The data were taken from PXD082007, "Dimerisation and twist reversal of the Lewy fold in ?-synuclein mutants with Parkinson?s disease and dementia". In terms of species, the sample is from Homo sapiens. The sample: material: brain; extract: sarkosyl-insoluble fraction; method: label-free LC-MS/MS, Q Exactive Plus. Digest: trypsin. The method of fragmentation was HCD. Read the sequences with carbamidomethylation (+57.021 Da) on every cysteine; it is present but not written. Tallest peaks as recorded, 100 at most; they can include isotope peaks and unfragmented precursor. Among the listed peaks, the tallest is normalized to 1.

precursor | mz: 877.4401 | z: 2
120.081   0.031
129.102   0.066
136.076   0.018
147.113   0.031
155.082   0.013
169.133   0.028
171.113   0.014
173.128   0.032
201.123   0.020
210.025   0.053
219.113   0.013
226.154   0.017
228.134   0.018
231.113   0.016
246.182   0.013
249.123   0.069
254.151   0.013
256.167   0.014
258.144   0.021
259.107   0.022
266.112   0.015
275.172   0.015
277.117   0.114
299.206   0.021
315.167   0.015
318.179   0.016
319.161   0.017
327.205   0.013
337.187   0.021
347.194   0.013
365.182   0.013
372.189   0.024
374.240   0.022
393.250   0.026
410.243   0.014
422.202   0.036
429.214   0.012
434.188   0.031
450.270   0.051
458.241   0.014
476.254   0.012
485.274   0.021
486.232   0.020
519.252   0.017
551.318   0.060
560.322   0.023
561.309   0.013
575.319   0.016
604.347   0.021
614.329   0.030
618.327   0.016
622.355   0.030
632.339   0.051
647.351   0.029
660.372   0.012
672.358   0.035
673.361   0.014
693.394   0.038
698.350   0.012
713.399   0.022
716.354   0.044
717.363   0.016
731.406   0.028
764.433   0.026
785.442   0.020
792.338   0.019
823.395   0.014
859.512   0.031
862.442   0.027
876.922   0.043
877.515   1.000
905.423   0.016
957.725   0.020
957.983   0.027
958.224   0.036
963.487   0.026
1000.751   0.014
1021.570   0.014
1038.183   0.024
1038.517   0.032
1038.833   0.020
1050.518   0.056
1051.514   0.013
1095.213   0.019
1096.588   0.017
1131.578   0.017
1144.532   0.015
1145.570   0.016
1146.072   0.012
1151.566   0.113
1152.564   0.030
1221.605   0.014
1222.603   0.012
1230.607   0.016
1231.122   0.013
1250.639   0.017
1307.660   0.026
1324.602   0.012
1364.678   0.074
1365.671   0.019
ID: EFIGGVTSTSQSWVQK - confident
PTMs: none
Elemental formula: C78H120N20O26
Calculated mass: 1752.8683 Da
Protein: Band 4.1-like protein 3 (EPB41L3, Q9Y2J2)
Protein positions: 810-825
Protein's organism: Homo sapiens
Observed mass: 1752.866 Da
Peak labels: 120.08: F immonium, 129.10: y1-H2O, 147.11: y1, 228.13: internal-IGG, 249.12: a2, 258.14: y2-NH3, 259.11: b2-H2O, 275.17: y2, 277.12: b2, 315.17: internal-GGVT, 318.18: internal-FIG, 327.21: internal-IGGV, 372.19: b3-H2O, 374.24: y3, 429.21: b4-H2O, 486.23: b5-H2O, 560.32: y4, 647.35: y5, 862.44: y7, 963.49: y8, 1050.52: y9, 1051.51: y9 M+1, 1151.57: y10, 1152.56: y10 M+1, 1250.64: y11, 1307.66: y12, 1364.68: y13, 1365.67: y13 M+1